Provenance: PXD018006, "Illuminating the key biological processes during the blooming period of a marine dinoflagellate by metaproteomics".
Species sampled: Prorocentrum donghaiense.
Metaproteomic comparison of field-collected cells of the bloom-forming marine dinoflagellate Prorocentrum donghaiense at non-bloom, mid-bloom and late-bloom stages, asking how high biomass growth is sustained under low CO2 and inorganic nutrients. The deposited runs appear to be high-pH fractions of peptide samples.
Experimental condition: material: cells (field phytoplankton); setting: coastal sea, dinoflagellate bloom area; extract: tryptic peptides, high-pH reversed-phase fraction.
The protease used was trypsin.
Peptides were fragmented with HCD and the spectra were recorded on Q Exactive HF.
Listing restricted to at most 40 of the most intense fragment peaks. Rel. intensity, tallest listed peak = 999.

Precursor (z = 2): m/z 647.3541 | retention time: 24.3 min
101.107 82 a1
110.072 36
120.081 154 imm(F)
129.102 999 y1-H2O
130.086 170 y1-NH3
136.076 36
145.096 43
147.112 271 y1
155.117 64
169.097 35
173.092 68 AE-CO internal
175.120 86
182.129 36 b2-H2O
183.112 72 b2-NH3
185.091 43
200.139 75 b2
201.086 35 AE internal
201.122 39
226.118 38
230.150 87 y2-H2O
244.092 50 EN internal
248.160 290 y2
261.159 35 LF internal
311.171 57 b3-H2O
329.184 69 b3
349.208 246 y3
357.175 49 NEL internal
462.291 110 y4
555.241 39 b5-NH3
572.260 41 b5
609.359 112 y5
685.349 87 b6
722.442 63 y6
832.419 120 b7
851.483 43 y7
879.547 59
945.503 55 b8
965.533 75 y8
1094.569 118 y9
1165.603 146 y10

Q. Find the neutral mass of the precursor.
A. 1292.694 Da, the result of (m/z minus 1.00728) times 2.

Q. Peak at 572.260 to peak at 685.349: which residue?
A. The separation is 113.089, consistent with leucine or isoleucine (L/I) at residue mass 113.084.

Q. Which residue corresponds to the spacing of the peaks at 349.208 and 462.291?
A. Between the peaks lies a gap of 113.083, matching leucine or isoleucine (L/I), for which the residue mass is 113.084.

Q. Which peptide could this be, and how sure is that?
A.
  KAENELFLTTK (confidence 0.99)

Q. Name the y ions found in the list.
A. y1, y2, y3, y4, y5, y6, y7, y8, y9 and y10.

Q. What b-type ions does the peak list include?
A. b2, b3, b5, b6, b7 and b8.

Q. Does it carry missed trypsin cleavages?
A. 1, located after K1.